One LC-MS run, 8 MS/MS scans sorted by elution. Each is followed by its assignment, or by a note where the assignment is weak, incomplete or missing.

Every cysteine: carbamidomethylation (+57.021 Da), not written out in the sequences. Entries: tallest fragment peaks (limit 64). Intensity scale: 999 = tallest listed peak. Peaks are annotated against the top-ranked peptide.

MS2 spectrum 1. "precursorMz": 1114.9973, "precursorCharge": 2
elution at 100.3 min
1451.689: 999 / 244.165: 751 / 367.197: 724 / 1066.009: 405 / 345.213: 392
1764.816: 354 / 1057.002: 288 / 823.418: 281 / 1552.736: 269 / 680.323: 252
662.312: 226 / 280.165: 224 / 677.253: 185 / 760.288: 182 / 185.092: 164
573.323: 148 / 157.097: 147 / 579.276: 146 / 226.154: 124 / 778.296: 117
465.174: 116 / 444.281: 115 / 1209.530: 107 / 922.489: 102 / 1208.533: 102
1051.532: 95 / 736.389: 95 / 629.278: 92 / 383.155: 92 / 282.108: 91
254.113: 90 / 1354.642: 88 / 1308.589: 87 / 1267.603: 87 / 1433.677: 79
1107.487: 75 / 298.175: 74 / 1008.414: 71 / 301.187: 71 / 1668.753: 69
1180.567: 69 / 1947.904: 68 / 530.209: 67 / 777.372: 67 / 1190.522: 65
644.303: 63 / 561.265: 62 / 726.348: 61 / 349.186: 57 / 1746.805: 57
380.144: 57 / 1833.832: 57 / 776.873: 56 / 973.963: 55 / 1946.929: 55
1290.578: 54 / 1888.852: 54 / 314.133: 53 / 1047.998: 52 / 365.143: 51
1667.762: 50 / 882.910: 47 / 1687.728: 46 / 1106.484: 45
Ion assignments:
mz,ion
244.165,y2 +PK
345.213,y3 +T
444.281,y4 +V
573.323,y5 +E
736.389,y6 +Y
823.418,y7 +S
922.489,y8 +V
1051.532,y9 +E
1180.567,y10 +E
1267.603,y11 +S
1354.642,y12 +S
1451.689,y13 +P
726.348,y13++
1552.736,y14 +T
776.873,y14++
1667.762,y15 +D
1764.816,y16 +P
882.910,y16++
185.092,b2 +SP
298.175,b3 +L
465.174,b4 +S[Phospho]
677.253,b6 +PD
778.296,b7 +T
226.154,y2-H2O
1433.677,y13-H2O
1746.805,y16-H2O
1833.832,y17-H3PO4
1946.929,y18-H3PO4
973.963,y18-H3PO4++
280.165,b3-H2O
367.197,b4-H3PO4
579.276,b6-H3PO4
680.323,b7-H3PO4
760.288,b7-H2O
777.372,b8-H3PO4
1209.530,b12-H3PO4
1308.589,b13-H3PO4
1687.728,b16-H3PO4
157.097,a2
1066.009,precursor-H3PO4++
1106.484,precursor-NH3++
314.133,PDT internal
380.144,SYE internal
530.209,PSSEE internal
629.278,PSSEEV internal
1668.753,y15 iso1
Suggested sequence: SPLS[Phospho]PDTPSSEEVSYEVTPK
Posterior probability: 99%
Chemical formula: C93H146N21O40P; Calculated mass: 2227.9774 Da; Mass error: +1.2 ppm; Precursor neutral mass: 2227.980 Da

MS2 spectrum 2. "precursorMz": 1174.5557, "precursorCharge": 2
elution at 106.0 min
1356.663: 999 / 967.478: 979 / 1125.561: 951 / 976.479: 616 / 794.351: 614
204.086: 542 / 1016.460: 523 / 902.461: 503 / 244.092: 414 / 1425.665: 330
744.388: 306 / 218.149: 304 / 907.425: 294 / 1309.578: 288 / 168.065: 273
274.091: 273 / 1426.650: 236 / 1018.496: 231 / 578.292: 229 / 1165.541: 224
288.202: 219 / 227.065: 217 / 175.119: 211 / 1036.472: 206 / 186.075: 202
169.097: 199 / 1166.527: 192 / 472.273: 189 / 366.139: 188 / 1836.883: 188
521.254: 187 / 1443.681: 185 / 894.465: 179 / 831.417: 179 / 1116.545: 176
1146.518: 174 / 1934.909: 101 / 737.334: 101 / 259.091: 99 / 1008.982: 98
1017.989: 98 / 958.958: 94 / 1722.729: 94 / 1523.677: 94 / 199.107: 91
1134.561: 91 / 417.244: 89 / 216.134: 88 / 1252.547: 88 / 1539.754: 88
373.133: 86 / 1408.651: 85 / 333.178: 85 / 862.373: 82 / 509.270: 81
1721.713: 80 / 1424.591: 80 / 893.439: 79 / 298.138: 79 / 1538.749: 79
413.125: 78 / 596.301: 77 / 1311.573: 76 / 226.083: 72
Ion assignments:
mz,ion
175.119,y1 +R
288.202,y2 +L
417.244,y3 +E
744.388,y6 +PTE
831.417,y7 +S
902.461,y8 +A
1146.518,y10 +ED
1356.663,y12 +PI
1523.677,y13 +S[Phospho]
1016.460,y18++
216.134,b2 +SK
1425.665,y13-H3PO4
1538.749,y14-H3PO4
1836.883,y17-H3PO4
967.478,y18-H3PO4++
1017.989,y19-H3PO4++
199.107,b2-NH3
894.465,b9-H3PO4
794.351,b15-NH3++
1125.561,precursor-H3PO4++
1165.541,precursor-H2O++
259.091,EE internal
509.270,PPSNL internal
1018.496,y19-H3PO4++ iso1
1539.754,y14-H3PO4 iso1
Suggested sequence: SKTPPSNLS[Phospho]PIEDASPTEELR
Posterior probability: 50%
Not ruled out: SKTPPS[Phospho]NLSPIEDASPTEELR, probability 35%; SKT[Phospho]PPSNLSPIEDASPTEELR, probability 10%
Localization is not certain.
Precursor neutral mass: 2347.097 Da

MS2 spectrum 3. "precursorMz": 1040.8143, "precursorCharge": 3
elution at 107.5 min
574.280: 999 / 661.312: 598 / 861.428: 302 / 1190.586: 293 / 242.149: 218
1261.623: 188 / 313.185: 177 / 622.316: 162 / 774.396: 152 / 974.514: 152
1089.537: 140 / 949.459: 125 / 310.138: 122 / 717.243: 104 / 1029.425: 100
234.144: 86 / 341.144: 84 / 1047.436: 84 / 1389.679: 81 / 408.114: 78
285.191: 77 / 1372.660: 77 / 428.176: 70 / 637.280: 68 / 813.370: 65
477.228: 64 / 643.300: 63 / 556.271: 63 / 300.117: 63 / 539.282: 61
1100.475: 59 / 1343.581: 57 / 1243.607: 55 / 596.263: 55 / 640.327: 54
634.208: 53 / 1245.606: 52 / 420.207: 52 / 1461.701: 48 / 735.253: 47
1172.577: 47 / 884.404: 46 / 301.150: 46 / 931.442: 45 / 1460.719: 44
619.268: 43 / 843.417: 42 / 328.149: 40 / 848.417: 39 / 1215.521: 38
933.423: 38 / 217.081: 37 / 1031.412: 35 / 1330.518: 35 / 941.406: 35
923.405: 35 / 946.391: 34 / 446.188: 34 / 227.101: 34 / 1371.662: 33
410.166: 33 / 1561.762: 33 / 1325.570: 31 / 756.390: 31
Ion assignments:
mz,ion
234.144,y2 +SK
420.207,y4 +GE
477.228,y5 +G
574.280,y6 +P
661.312,y7 +S
774.396,y8 +L
861.428,y9 +S
974.514,y10 +L
1089.537,y11 +D
1190.586,y12 +T
1261.623,y13 +A
1389.679,y14 +Q
1460.719,y15 +A
1561.762,y16 +T
242.149,b3 +AGL
313.185,b4 +A
539.282,b6 +PE
640.327,b7 +T
1047.436,b10 +PET[Phospho]
1215.521,b12 +PA
1343.581,b14 +GA
556.271,y6-H2O
643.300,y7-H2O
756.390,y8-H2O
843.417,y9-H2O
1172.577,y12-H2O
1243.607,y13-H2O
1371.662,y14-H2O
1372.660,y14-NH3
622.316,b7-H2O
848.417,b9-H2O
949.459,b10-H3PO4
1029.425,b10-H2O
1245.606,b14-H3PO4
1325.570,b14-H2O
285.191,a4
217.081,SE internal
227.101,PE internal
301.150,TAQ internal
310.138,PET-H2O internal
328.149,PET internal
341.144,PGGE internal
408.114,PET[Phospho] internal
428.176,PGGES internal
735.253,PETPET[Phospho] internal
Suggested sequence: AGLAPETPET[Phospho]PAGASETAQATDLSLSPGGESK
Posterior probability: 50%
Not ruled out: AGLAPET[Phospho]PETPAGASETAQATDLSLSPGGESK, probability 45%
Localization is not certain.
Precursor neutral mass: 3119.421 Da

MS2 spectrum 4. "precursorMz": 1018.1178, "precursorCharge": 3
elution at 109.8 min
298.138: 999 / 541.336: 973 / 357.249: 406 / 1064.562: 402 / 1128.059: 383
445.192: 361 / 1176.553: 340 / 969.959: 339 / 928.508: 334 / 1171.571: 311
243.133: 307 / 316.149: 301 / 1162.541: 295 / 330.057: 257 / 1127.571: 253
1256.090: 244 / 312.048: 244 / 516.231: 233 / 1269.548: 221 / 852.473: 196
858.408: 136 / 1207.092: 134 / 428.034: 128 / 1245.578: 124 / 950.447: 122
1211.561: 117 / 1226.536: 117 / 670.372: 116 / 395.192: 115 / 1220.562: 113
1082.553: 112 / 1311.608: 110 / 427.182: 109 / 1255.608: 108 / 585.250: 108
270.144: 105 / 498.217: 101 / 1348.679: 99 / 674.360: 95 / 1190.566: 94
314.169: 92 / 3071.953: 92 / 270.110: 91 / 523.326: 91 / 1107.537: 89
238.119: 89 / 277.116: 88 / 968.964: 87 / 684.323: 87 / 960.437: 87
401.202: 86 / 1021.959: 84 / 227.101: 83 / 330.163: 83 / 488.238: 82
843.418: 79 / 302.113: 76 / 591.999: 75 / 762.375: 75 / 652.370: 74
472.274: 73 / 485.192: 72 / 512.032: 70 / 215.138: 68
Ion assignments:
mz,ion
357.249,y3 +PLK
541.336,y5 +PS
670.372,y6 +E
950.447,y8 +S[Phospho]L
1162.541,y10 +PD
316.149,b3 +DSL
445.192,b4 +E
516.231,b5 +A
523.326,y5-H2O
652.370,y6-H2O
852.473,y8-H3PO4
1064.562,y10-H3PO4
1245.578,y11-H3PO4
1021.959,y18-H3PO4++
1176.553,y21-H3PO4++
1255.608,y23-H3PO4++
298.138,b3-H2O
427.182,b4-H2O
498.217,b5-H2O
585.250,b6-H2O
215.138,LE-CO internal
227.101,EP internal
243.133,LE internal
314.169,LEA internal
330.163,SLE internal
401.202,SLEA internal
Suggested sequence: DSLEASPVLEDNSSHKT[Phospho]PDS[Phospho]LEPSPLK
Posterior probability: 85%
Chemical formula: C123H200N32O54P2; Calculated mass: 3051.3363 Da; Mass error: -1.5 ppm; Precursor neutral mass: 3051.332 Da

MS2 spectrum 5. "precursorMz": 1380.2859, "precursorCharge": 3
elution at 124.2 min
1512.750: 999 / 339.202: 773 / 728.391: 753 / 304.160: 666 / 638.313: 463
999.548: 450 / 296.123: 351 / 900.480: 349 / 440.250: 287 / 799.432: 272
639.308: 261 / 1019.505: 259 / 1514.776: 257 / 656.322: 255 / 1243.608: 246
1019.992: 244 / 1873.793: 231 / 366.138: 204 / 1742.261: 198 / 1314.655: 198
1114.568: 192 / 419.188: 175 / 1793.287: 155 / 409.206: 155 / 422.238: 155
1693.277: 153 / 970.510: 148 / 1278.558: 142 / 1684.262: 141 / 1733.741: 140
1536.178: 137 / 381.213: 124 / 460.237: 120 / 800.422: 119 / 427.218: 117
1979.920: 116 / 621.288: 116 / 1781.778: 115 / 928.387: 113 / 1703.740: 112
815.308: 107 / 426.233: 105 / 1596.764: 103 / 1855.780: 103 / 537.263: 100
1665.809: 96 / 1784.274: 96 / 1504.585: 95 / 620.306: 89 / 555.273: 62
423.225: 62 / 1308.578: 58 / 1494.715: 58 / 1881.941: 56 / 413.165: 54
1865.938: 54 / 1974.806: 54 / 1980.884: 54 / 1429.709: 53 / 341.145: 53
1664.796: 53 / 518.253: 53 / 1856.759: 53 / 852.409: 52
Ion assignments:
mz,ion
304.160,y2 +ER
419.188,y3 +D
518.253,y4 +V
728.391,y6 +PL
799.432,y7 +A
900.480,y8 +T
999.548,y9 +V
1114.568,y10 +D
1243.608,y11 +E
1314.655,y12 +A
1512.750,y14 +PT
1979.920,y18
1278.558,y24++
1536.178,y29++
1742.261,y33++
427.218,b4
555.273,b5 +Q
656.322,b6 +T
1494.715,y14-H2O
1881.941,y18-H3PO4
1693.277,y33-H3PO4++
1733.741,y33-NH3++
1784.274,y34-NH3++
296.123,b3-H2O
409.206,b4-H2O
537.263,b5-H2O
638.313,b6-H2O
639.308,b6-NH3
339.202,PLQ internal
413.165,PAED internal
426.233,SPLQ internal
440.250,PLQT internal
Suggested sequence: ESPLQTPAEDGSEELGSETSDAKST[Phospho]PTAEDVTAPLVDER
Posterior probability: 35%
Not ruled out: ESPLQTPAEDGSEELGSETSDAKS[Phospho]TPTAEDVTAPLVDER, probability 30%; ESPLQTPAEDGSEELGSETS[Phospho]DAKSTPTAEDVTAPLVDER, probability 10%; ESPLQTPAEDGSEELGS[Phospho]ETSDAKSTPTAEDVTAPLVDER, probability 10%
Localization is not certain.
Precursor neutral mass: 4137.836 Da

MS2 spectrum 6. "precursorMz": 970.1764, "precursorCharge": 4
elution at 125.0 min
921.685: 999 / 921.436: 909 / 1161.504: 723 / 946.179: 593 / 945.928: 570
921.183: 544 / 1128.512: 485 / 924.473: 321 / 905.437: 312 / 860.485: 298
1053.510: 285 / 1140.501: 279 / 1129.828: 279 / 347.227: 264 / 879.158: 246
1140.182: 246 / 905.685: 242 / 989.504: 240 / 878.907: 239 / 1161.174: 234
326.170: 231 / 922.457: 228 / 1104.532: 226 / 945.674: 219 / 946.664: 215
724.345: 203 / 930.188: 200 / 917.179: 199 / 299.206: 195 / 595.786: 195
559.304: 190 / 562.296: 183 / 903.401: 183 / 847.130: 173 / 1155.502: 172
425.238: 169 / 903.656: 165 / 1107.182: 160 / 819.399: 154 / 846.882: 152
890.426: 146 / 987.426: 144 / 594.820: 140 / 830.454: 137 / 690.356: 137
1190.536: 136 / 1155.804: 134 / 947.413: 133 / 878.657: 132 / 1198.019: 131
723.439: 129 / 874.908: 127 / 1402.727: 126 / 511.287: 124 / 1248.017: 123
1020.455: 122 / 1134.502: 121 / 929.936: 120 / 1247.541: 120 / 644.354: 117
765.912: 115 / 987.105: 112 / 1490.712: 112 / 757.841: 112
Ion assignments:
mz,ion
347.227,y3 +SLK
724.345,y6 +TM[Oxidation]E
924.473,y8 +SL
1053.510,y9 +E
595.786,y10++ +H
299.206,b3 +VAK
511.287,b5 +PD
723.439,b7 +LV
860.485,b8 +H
559.304,b10++ +QE
594.820,b11++ +A
644.354,b12++ +V
1402.727,b13 +D
765.912,b14++ +K
989.504,y9-CH4SO
945.674,precursor-H3PO4++++
326.170,PDL internal
425.238,PDLV internal
562.296,PDLVH internal
690.356,PDLVHQ internal
945.928,precursor-H3PO4++++ iso1
946.179,precursor-H3PO4++++ iso2
Suggested sequence: VAKPDLVHQEAVDKEES[Phospho]YES[Phospho]SGEHESLTM[Oxidation]ESLK
Posterior probability: 20%
Not ruled out: VAKPDLVHQEAVDKEESYES[Phospho]S[Phospho]GEHESLTM[Oxidation]ESLK, probability 20%; VAKPDLVHQEAVDKEES[Phospho]YESS[Phospho]GEHESLTM[Oxidation]ESLK, probability 15%; VAKPDLVHQEAVDKEES[Phospho]Y[Phospho]ESSGEHESLTM[Oxidation]ESLK, probability 10%
Localization is not certain.
Precursor neutral mass: 3876.676 Da

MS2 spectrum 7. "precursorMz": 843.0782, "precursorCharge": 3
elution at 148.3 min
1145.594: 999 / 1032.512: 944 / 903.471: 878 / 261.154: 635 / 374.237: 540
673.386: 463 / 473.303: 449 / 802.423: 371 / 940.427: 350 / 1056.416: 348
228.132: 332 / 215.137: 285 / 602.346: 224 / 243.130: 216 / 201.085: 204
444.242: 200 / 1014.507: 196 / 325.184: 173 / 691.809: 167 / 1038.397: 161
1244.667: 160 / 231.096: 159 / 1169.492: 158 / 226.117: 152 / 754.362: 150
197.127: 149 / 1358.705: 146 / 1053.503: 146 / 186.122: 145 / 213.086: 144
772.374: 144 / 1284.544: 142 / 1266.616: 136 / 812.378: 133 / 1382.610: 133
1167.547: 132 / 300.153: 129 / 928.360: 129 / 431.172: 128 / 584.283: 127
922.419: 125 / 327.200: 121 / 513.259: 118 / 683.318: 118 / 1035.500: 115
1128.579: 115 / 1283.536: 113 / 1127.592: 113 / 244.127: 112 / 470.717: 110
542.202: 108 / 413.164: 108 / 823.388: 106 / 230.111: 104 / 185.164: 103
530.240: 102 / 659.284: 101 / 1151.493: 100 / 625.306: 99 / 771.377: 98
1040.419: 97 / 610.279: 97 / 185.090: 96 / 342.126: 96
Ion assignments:
mz,ion
261.154,y2 +NK
374.237,y3 +L
473.303,y4 +V
602.346,y5 +E
673.386,y6 +A
802.423,y7 +E
903.471,y8 +T
1032.512,y9 +E
1145.594,y10 +L
1244.667,y11 +V
1358.705,y12 +N
215.137,b2 +LT
444.242,b4 +QT
928.360,b8
1056.416,b9 +Q
1169.492,b10 +L
1283.536,b11 +N
1382.610,b12 +V
244.127,y2-NH3
1014.507,y9-H2O
1127.592,y10-H2O
1128.579,y10-NH3
197.127,b2-H2O
325.184,b3-H2O
513.259,b5-H2O
1038.397,b9-H2O
1151.493,b10-H2O
201.085,EA internal
213.086,TE-H2O internal
228.132,LN internal
230.111,TQ internal
231.096,TE internal
243.130,LE internal
300.153,AEV internal
327.200,LNV internal
431.172,ETEA internal
1284.544,b11 iso1
Suggested sequence: LTQTSS[Phospho]TEQLNVLETEAEVLNK
Posterior probability: 40%
Not ruled out: LTQTS[Phospho]STEQLNVLETEAEVLNK, probability 35%; LTQTSST[Phospho]EQLNVLETEAEVLNK, probability 20%
Localization is not certain.
From protein: WD repeat-containing protein 44 (WDR44, H9ZAC9); Precursor neutral mass: 2526.213 Da

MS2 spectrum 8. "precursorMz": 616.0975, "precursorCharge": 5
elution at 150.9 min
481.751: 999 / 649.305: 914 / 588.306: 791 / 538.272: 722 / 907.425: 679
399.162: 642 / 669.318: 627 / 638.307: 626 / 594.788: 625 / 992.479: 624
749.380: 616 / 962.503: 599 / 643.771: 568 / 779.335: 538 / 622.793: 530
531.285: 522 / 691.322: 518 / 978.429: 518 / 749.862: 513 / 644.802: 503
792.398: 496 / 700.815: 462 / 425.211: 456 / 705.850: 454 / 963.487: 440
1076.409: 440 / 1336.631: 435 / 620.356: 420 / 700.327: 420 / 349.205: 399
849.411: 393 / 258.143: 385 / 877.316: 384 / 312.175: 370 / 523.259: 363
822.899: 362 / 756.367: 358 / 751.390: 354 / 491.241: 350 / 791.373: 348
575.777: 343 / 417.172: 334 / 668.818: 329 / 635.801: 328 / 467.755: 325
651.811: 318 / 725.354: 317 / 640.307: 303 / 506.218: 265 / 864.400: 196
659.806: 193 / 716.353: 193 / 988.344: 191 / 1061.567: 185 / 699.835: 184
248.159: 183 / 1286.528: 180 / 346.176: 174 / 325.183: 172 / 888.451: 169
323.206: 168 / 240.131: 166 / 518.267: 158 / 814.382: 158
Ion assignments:
mz,ion
491.241,y4
638.307,y5 +F
751.390,y6 +I
888.451,y7 +H
640.307,b12++
1336.631,b13 +G
668.818,b13++
725.354,b14++ +I
258.143,y2-NH3
644.802,y11-H3PO4++
325.183,b6-H2O++
659.806,b13-H2O++
716.353,b14-H2O++
Suggested sequence: ESKPPKPADEEAGIIQTS[Phospho]TEHIFSEQK
Posterior probability: 45%
Not ruled out: ESKPPKPADEEAGIIQT[Phospho]STEHIFSEQK, probability 30%; ESKPPKPADEEAGIIQTST[Phospho]EHIFSEQK, probability 15%
Localization is not certain.
Precursor neutral mass: 3075.451 Da

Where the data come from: Organisms in this study: Macaca mulatta and Rattus norvegicus. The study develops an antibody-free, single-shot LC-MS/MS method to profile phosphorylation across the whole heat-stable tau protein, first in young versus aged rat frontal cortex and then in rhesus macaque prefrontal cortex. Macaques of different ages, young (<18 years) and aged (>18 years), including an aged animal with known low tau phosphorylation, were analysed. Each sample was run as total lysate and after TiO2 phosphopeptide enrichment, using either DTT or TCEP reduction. Conditions of this sample: material: dorsolateral prefrontal cortex; time: 15.5 years of age; age group: young; extract: heat-stable fraction, TiO2 phosphopeptide enrichment. Cleavage enzyme: trypsin. Spectrometer: Q Exactive.